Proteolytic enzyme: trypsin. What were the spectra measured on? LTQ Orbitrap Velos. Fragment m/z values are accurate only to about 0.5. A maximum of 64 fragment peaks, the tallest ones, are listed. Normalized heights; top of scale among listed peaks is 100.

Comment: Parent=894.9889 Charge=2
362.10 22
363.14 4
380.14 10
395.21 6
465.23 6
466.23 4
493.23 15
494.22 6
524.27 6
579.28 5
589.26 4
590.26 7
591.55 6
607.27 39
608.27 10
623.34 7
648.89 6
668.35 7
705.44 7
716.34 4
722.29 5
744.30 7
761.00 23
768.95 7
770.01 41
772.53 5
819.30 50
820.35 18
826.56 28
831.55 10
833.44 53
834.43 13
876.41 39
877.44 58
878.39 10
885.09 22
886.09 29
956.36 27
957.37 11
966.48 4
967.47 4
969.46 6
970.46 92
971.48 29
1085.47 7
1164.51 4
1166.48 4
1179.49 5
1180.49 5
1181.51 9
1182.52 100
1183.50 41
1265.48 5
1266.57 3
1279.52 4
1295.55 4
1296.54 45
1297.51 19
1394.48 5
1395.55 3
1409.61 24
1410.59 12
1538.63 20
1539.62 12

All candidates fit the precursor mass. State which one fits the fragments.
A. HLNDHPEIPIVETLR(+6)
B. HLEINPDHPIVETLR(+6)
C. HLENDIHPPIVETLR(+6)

Option B, HLEINPDHPIVETLR(+6).

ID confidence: near certain
Peaks accounted for:
362.10 b(3)-18
363.14 b(3)-18 M+1
380.14 b(3)
395.21 y(3)
465.23 a(4)
493.23 b(4)
494.22 b(4) M+1
524.27 y(4)
579.28 a(5)
589.26 b(5)-18
590.26 b(5)-17
607.27 b(5)
608.27 b(5) M+1
623.34 y(5)
648.89 y(11)^2+
705.44 y(12)^2+
761.00 y(13)-18^2+
770.01 y(13)^2+
819.30 b(7)
820.35 b(7) M+1
826.56 y(14)^2+
833.44 y(7)
834.43 y(7) M+1
886.09 precursor-18^2+
956.36 b(8)
957.37 b(8) M+1
970.46 y(8)
971.48 y(8) M+1
1085.47 y(9)
1164.51 y(10)-18
1166.48 b(10)
1182.52 y(10)
1183.50 y(10) M+1
1265.48 b(11)
1266.57 b(11) M+1
1279.52 y(11)-17
1296.54 y(11)
1297.51 y(11) M+1
1394.48 b(12)
1395.55 b(12) M+1
1409.61 y(12)
1410.59 y(12) M+1
1538.63 y(13)
1539.62 y(13) M+1